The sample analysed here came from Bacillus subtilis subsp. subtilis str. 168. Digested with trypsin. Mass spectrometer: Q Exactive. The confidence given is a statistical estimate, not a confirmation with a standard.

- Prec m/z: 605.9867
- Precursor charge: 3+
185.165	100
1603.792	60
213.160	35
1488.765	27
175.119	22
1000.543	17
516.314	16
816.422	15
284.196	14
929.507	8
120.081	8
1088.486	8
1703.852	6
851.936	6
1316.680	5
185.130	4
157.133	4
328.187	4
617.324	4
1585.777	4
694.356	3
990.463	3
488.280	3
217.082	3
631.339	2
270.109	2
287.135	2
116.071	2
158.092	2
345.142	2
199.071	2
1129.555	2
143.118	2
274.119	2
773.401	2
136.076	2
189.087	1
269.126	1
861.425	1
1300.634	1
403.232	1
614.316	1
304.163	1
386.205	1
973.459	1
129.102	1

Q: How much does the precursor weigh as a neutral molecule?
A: 1814.938 Da; that is (m/z − 1.00728) times 3.

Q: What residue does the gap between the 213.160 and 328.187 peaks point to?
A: It works out to 115.027, which fits aspartate (D) (residue mass 115.027).

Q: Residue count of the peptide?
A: A total of 16 residues.

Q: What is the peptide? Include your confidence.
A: {"LVDTAGIRETEDIVER": "99%"}

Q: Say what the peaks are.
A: 158.092: y1-NH3+, 175.119: y1+, 185.165: a2+, 189.087: internal DT-CO, 199.071: internal DT-H2O, 213.160: b2+, 217.082: internal DT, 287.135: y2-NH3+, 304.163: y2+, 328.187: b3+, 345.142: internal DTAG, 386.205: y3-NH3+, 403.232: y3+, 516.314: y4+, 614.316: y5-NH3+, 631.339: y5+, 694.356: y12++, 851.936: y15++, 861.425: y7+, 973.459: y8-NH3+, 990.463: y8+, 1129.555: y9-NH3+, 1300.634: b12+, 1316.680: y11+, 1488.765: y13+, 1585.777: y14-H2O+, 1603.792: y14+